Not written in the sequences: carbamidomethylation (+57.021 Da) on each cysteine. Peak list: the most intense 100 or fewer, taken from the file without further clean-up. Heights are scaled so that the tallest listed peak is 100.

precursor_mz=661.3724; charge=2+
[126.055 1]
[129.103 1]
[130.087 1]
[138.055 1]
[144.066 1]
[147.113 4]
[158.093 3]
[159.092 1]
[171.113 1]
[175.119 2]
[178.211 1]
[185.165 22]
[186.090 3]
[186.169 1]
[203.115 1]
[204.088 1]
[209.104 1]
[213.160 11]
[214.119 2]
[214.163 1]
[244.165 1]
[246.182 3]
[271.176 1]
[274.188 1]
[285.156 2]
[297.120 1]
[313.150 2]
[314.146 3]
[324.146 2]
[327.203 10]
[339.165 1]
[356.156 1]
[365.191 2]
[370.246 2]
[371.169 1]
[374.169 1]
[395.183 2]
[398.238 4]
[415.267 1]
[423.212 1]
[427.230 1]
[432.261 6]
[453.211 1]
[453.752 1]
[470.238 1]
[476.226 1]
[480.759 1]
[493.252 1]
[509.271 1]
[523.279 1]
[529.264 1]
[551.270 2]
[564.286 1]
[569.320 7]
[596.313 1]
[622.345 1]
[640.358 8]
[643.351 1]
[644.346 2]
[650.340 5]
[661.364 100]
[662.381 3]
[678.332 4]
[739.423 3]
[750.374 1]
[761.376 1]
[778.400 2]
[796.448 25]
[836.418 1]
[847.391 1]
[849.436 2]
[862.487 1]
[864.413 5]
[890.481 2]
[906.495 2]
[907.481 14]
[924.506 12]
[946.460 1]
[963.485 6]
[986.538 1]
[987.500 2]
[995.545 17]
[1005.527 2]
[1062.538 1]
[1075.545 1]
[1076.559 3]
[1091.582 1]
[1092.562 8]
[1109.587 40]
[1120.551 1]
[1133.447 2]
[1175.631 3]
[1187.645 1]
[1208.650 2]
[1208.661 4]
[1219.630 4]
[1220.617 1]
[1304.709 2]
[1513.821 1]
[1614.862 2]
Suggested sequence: LVNAQGVAHWVK - 99%
Elemental formula: C61H96N18O15
Theoretical neutral mass: 1320.7303 Da
Precursor error: -0.0 ppm
Matched intensity: 54%
Source protein: Catalase (LOC113495760, A0A7E5VQN8)
Location: 220-231
Organism: Trichoplusia ni
Observed mass: 1320.730 Da
Residues whose order the peaks leave open: none
Ion assignments: y1-H2O at 129.103; y1-NH3 at 130.087; y1 at 147.113; Imm-W at 159.092; internal-VA at 171.113; a2 at 185.165; a2+i at 186.169; internal-AH at 209.104; b2 at 213.160; internal-VN at 214.119; b2+i at 214.163; y2 at 246.182; internal-VNA at 285.156; internal-NAQ at 314.146; internal-HW at 324.146; b3 at 327.203; internal-GVAH at 365.191; a4 at 370.246; internal-NAQG at 371.169; internal-AHW at 395.183; b4 at 398.238; internal-HWV at 423.212; y3 at 432.261; b5-NH3 at 509.271; y4 at 569.320; y11-NH3(2+) at 596.313; y5 at 640.358; y6 at 739.423; y7 at 796.448; a9 at 862.487; b9 at 890.481; y8-NH3 at 907.481; y8 at 924.506; y9 at 995.545; b10 at 1076.559; y10-NH3 at 1092.562; y10 at 1109.587; b11 at 1175.631; y11 at 1208.650

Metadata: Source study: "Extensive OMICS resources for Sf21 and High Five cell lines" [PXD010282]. Species listed for the study: Spodoptera frugiperda and Trichoplusia ni. Conditions of this sample: strain: High Five; material: cells; extract: tryptic peptides, high pH reversed-phase prefractionated; method: MaxQuant Andromeda peak list, HCD FTMS. Proteolysis was carried out with trypsin. Peaks come from MaxQuant's processed lists, in which most multiply charged fragments are given as 1+.